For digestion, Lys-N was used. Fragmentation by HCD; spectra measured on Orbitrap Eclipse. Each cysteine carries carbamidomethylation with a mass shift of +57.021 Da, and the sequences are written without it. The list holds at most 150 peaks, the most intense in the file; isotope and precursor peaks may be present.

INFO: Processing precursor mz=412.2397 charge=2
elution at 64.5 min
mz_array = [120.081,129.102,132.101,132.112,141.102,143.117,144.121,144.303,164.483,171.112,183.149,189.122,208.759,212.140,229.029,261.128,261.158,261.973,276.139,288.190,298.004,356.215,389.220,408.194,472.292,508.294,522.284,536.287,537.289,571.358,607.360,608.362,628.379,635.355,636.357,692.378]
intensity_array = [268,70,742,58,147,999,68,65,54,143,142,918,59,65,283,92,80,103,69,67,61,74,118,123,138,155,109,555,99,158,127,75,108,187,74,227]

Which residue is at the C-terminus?
L/I = leucine or isoleucine.

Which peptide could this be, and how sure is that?
KM(+15.99)IFVGI
Confidence: almost certain, 99%
Could also be: -

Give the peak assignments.
  132.10 y1
  189.12 y2
  288.19 y3
  276.14 b2
  389.22 b3
  536.29 b4
  635.36 b5
  692.38 b6
  171.11 y2-H2O
  212.14 b2-CH4SO
  472.29 b4-CH4SO
  571.36 b5-CH4SO
  628.38 b6-CH4SO
  508.29 a4
  607.36 a5
  261.13 int M(+15.99)I
  261.16 int IF
  408.19 int M(+15.99)IF
  120.08 imm. F
  537.29 b4 iso1
  608.36 a5 iso1
  636.36 b5 iso1

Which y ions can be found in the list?
y1, y2 and y3.

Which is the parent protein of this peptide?
Cytochrome c (CYCS, P99999), residues 80 to 86.

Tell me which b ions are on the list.
b2, b3, b4, b5 and b6.

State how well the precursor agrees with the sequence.
The deviation from the calculated m/z of 412.2410 is -3.0 ppm.